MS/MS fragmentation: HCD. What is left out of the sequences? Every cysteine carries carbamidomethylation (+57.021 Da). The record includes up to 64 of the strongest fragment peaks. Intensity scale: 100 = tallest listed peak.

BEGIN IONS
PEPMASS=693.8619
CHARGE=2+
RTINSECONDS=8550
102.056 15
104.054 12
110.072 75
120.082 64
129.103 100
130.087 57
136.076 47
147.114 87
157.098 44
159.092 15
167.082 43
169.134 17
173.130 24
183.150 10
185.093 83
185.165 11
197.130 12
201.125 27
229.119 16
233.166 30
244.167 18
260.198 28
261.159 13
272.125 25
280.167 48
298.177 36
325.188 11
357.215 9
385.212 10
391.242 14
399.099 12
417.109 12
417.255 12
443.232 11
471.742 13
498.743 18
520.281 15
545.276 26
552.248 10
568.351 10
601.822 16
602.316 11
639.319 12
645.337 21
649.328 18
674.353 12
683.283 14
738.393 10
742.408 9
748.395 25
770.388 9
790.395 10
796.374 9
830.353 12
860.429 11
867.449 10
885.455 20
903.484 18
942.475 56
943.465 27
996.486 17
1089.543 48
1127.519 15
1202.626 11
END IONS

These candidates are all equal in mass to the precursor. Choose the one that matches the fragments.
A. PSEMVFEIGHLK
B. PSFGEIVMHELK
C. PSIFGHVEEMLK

PSIFGHVEEMLK, candidate C. Matches among the b and y ions: 7 for A, 7 for B and 23 for C.

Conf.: 0.99
Identified fragments: y1-H2O 129.103, y1 147.114, b2 185.093, imm H 110.072, imm F 120.082, y1-NH3 130.087, y8 942.475, y9 1089.543, b3-H2O 280.167, a2 157.098, b2-H2O 167.082, b3 298.177, int(IF-CO) 233.166, y2 260.198, int(SI) 201.125, y9 2+ 545.276, y6 748.395, int(SI-CO) 173.130, y11 2+ 645.337, y7 885.455, b9 2+ 498.743, y5 649.328, b9 996.486, y10 2+ 601.822, int(VE) 229.119, imm E 102.056, b10 1127.519, y4 520.281, y3 391.242, int(IF) 261.159, y8 2+ 471.742, imm M 104.054, b6 639.319, y7 2+ 443.232, y10 1202.626, b8 867.449, b7 738.393